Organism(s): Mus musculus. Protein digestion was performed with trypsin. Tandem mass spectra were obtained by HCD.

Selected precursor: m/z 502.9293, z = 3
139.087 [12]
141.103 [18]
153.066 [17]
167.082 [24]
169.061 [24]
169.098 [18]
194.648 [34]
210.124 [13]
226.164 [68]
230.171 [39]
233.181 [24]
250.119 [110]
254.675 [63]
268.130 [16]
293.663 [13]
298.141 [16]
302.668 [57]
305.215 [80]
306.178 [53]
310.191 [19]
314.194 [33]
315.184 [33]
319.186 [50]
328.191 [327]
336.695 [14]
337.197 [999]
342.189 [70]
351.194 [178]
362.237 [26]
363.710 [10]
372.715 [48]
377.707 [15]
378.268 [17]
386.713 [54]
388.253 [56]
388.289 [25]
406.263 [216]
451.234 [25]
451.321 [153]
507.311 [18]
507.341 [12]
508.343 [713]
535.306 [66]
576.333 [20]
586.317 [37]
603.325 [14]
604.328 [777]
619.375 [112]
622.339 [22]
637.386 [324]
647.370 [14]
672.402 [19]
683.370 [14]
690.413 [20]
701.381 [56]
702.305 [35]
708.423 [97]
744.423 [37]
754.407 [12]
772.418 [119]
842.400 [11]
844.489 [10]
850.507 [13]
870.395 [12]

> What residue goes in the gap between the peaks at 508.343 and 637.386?
The spacing of 129.043 matches glutamate (E), whose residue mass is 129.043.

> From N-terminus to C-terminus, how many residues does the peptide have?
8 residues in total.

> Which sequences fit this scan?
[+304.2071]-TES[+79.9663]PAEGK[+304.2071]
Confidence: confident

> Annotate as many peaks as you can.
141.103 internal-PA-28, 169.098 internal-PA, 226.164 y1(2+), 254.675 y2(2+), 298.141 internal-PAE, 305.215 intact tag, 310.191 y3-18(2+), 378.268 a1, 406.263 b1, 451.321 y1, 507.311 a2, 508.343 y2, 535.306 b2, 604.328 b3-98, 619.375 y3-18, 637.386 y3, 690.413 y4-18, 701.381 b4-98, 702.305 b3, 708.423 y4, 772.418 b5-98, 842.400 a5, 870.395 b5

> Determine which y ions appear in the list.
y1, y2, y3 and y4.

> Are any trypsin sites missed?
Zero.